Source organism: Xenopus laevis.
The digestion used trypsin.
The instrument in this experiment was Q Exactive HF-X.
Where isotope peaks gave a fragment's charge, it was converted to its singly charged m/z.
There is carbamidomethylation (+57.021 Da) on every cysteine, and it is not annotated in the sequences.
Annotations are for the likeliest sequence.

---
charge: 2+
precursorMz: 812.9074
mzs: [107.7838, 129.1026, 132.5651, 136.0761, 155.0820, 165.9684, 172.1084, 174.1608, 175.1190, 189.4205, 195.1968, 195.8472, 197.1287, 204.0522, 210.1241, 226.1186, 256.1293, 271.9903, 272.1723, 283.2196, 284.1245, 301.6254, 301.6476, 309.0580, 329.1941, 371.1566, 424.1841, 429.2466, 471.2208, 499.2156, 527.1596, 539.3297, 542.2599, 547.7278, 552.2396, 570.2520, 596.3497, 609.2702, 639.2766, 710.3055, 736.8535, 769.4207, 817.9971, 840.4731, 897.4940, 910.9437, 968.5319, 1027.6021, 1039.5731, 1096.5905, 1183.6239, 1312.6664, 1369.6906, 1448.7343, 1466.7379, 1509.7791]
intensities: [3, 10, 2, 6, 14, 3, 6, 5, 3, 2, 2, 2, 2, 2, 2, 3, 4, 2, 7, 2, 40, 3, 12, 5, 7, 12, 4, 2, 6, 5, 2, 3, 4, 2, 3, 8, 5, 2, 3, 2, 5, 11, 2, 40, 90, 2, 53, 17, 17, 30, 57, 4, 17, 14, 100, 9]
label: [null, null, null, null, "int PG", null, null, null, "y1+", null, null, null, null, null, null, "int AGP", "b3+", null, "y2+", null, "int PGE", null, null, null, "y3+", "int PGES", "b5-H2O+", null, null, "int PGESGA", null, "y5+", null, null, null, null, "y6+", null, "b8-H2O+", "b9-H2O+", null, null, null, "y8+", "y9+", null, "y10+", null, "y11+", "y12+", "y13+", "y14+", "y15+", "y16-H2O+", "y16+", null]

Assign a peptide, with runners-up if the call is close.
GTPGESGAAGPFGPLGPR
Conf.: high
Not ruled out: none in contention

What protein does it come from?
Fibrillar collagen NC1 domain-containing protein (XELAEV_18032976mg, A0A974HDI8), residues 600 to 617 (not unique: other genes encoding it, 2).

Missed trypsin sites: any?
The peptide contains none.

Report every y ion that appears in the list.
y1, y2, y3, y5, y6, y8, y9, y10, y11, y12, y13, y14, y15 and y16.

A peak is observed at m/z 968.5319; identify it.
The ion observed at m/z 968.5319 is y10+. It represents the last 10 residues (AGPFGPLGPR), charge 1+.